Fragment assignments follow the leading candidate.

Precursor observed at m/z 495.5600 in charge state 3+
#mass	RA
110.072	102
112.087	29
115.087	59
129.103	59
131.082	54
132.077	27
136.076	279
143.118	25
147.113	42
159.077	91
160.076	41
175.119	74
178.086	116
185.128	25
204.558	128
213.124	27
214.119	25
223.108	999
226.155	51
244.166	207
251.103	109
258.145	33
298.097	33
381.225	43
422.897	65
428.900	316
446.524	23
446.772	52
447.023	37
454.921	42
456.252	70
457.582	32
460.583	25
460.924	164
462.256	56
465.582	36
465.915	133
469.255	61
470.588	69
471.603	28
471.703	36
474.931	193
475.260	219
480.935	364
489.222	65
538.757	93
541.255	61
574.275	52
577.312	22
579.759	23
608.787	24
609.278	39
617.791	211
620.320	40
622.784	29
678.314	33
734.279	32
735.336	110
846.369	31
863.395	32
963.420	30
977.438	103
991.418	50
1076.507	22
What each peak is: y1 at 147.113, y2 at 244.166, y3 at 381.225, y4 at 541.255, y5 at 678.314, y6 at 735.336, y7 at 863.395, y8 at 977.438, y8²⁺ at 489.222, y9 at 1076.507, y9²⁺ at 538.757, y10²⁺ at 574.275, y11²⁺ at 617.791, b2 at 251.103, y1-H2O at 129.103, y2-H2O at 226.155, y7-NH3 at 846.369, y11-H2O²⁺ at 608.787, y11-NH3²⁺ at 609.278, a2 at 223.108, int(SA-CO) at 131.082, int(SA) at 159.077, int(VN) at 214.119, int(SAV) at 258.145, int(HC[Carbamidomethyl]) at 298.097, imm H at 110.072, imm Y at 136.076
Ranking: {"SYSAVNQGHC[Carbamidomethyl]HPK": "99%"}
Mods: carbamidomethylation on C10; Elemental formula: C62H93N21O20S; Calculated mass: 1483.6626 Da; Precursor error: -3.0 ppm; Organism: Homo sapiens; Measured neutral mass: 1483.658 Da; Order not fixed by the main ion series: S1-Y2

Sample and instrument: The sample was sourced from Homo sapiens. Experimental condition: strain: HEK293; material: cells; method: SILAC labelling; fraction: 04. Fragmented by HCD.